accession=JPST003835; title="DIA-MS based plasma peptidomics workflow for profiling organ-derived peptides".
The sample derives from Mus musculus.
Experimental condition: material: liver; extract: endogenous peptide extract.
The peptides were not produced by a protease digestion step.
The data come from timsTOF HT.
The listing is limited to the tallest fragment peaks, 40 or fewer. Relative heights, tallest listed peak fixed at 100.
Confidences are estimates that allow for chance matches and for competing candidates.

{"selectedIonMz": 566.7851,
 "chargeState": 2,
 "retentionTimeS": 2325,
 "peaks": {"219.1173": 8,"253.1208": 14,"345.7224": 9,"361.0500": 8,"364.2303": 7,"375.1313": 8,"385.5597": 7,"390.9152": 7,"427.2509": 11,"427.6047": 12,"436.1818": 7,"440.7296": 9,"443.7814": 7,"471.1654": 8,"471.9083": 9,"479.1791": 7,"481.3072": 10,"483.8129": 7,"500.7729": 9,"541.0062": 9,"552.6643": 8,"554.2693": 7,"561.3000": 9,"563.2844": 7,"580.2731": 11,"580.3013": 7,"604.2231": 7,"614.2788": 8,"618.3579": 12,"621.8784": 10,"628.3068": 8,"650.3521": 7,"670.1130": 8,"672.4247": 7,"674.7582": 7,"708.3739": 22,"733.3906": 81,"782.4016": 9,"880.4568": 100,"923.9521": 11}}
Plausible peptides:
1. ATKAFVDFFS [90%]
Formula: C55H77N11O15
Mass error: -3.9 ppm
Source protein: Very-long-chain 3-oxoacyl-CoA reductase (Hsd17b12, O70503)
Location: 204-213
Species: Mus musculus
Measured neutral mass: 1131.556 Da
Order not fixed by the main ion series: A1-F5, F9-S10
Fragment ions:
* 880.4568 = b8
* 733.3906 = b7
* 253.1208 = y2
* 618.3579 = b6
* 440.7296 = b8^2
* 614.2788 = y5